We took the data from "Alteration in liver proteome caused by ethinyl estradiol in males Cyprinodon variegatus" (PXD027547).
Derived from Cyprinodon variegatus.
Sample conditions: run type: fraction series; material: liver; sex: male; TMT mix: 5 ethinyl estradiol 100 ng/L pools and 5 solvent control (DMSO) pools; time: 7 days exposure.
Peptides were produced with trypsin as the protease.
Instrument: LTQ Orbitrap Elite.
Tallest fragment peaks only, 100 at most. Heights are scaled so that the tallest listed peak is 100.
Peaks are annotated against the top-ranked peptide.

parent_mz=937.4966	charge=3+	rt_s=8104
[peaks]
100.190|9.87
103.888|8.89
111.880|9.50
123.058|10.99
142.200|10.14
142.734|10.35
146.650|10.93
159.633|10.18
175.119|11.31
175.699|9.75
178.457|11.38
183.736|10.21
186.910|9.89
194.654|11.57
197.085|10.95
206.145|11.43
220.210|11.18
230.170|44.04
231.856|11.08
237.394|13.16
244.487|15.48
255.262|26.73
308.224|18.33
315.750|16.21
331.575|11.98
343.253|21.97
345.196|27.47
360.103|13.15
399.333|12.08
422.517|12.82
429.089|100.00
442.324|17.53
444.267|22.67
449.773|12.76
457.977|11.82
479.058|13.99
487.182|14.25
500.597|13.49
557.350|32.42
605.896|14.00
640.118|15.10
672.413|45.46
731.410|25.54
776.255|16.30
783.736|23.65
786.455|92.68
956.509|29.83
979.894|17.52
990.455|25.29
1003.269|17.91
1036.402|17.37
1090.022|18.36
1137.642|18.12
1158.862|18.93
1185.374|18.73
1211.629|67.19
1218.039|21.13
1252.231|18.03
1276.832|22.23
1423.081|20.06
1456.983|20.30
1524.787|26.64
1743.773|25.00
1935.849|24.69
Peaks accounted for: {"175.12": "y_1", "731.41": "y_6", "956.51": "y_8", "1211.63": "y_11", "343.25": "b_1", "442.32": "b_2", "672.41": "b_4", "786.46": "b_5", "230.17": "cleaved tag"}
Match: [+229.1629]-IVTENLGEANTLDPSAPQQEVSLR
Est. probability: 90%
Runners-up: nothing close
Mods: a TMT 6/10/11-plex tag on the N-terminus
Formula: C117[13C]4H201N32[15N]O43
Monoisotopic mass: 2809.4661 Da
Precursor error: +0.7 ppm
Bond coverage: 8 of 23